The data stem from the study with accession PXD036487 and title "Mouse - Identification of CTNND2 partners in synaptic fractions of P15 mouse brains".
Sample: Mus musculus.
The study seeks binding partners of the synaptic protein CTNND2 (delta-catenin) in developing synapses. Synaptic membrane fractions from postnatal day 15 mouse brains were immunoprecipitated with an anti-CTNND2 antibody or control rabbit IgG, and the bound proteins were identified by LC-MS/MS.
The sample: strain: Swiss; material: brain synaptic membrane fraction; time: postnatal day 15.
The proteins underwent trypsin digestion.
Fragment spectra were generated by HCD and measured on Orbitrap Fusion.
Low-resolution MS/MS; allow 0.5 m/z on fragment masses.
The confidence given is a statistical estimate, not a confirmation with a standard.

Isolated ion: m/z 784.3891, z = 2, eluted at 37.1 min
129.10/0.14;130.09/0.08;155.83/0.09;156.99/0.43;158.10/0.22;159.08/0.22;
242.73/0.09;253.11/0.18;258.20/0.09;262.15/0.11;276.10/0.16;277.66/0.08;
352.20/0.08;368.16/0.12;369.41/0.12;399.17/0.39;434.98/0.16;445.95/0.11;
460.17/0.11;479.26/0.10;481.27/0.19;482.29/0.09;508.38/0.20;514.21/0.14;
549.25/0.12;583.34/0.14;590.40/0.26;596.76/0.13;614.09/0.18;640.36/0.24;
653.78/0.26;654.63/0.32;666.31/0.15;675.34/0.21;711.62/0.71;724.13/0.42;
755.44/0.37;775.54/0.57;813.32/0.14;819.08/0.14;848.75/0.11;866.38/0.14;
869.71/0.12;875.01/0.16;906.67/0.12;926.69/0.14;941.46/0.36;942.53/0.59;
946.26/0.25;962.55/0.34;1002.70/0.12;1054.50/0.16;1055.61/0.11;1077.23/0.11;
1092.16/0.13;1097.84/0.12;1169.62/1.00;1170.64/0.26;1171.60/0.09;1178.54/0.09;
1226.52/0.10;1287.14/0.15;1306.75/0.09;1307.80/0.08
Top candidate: RIVITGDADIDHDQ
Assignment confidence: almost certain, 99%
Chemical formula: C65H106N20O25
Error: -0.1 ppm
Bonds covered: 9 of 13
Measured neutral mass: 1566.764 Da
Peptide ends: one end was not made by the enzyme
Stretches of unproven order: R1-I4, A8-D9
Fragment assignments: 262.15 is y(2); 399.17 is y(3); 514.21 is y(4); 813.32 is y(7); 482.29 is b(4); 583.34 is b(5); 640.36 is b(6); 755.44 is b(7); 941.46 is b(9); 1054.50 is b(10); 1169.62 is b(11); 1306.75 is b(12); 653.78 is b(12)++; 711.62 is b(13)++; 253.11 is b(2)-NH3; 352.20 is b(3)-NH3; 129.10 is a(1); 775.54 is precursor-H2O++; 1055.61 is b(10) M+1; 1170.64 is b(11) M+1; 1307.80 is b(12) M+1